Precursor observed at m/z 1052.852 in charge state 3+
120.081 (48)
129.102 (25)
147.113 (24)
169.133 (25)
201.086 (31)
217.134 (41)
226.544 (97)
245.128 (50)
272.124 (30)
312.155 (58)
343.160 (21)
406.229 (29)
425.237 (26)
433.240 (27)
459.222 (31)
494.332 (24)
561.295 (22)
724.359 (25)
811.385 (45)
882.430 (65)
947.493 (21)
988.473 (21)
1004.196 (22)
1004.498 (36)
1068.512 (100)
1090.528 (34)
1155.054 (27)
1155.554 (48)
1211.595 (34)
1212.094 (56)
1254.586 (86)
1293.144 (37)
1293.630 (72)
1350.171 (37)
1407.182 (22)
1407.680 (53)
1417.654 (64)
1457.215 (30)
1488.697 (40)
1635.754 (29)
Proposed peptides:
- FPVDLYLEGDDQHRGWFQSSIFLSTAK (90%)
Chemical formula: C146H210N36O43; Calculated mass: 3155.5352 Da; Bonds covered: 9 of 26; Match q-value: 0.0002; From protein: Isoleucine--tRNA ligase (ileS, Q9XDB4); Location: 542-568; Observed mass: 3155.534 Da; Order not fixed by the main ion series: F1-P2, L5-Y6, G9-D10, D11-L23, S24-A26
Peak identities:
120.081 (48) [imm F]
129.102 (25) [y1-H2O]
147.113 (24) [y1]
169.133 (25) [?]
201.086 (31) [?]
217.134 (41) [a2]
226.544 (97) [?]
245.128 (50) [b2]
272.124 (30) [?]
312.155 (58) [internal PVD]
343.160 (21) [?]
406.229 (29) [y4]
425.237 (26) [y8-NH3(2+)]
433.240 (27) [?]
459.222 (31) [b4]
494.332 (24) [?]
561.295 (22) [?]
724.359 (25) [?]
811.385 (45) [?]
882.430 (65) [?]
947.493 (21) [?]
988.473 (21) [?]
1004.196 (22) [?]
1004.498 (36) [y17(2+)]
1068.512 (100) [?]
1090.528 (34) [y19(2+)]
1155.054 (27) [y20(2+)]
1155.554 (48) [y20(2+) M+1]
1211.595 (34) [y21(2+)]
1212.094 (56) [y21(2+) M+1]
1254.586 (86) [?]
1293.144 (37) [?]
1293.630 (72) [?]
1350.171 (37) [?]
1407.182 (22) [y24(2+)]
1407.680 (53) [y24(2+) M+1]
1417.654 (64) [?]
1457.215 (30) [?]
1488.697 (40) [?]
1635.754 (29) [?]

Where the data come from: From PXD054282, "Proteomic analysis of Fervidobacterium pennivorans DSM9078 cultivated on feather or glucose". The sample originates from Fervidobacterium pennivorans DSM 9078. Conditions of this sample: strain: DSM 9078; genome: CP003260. The proteins underwent trypsin digestion. Acquisition instrument: Orbitrap Exploris 480.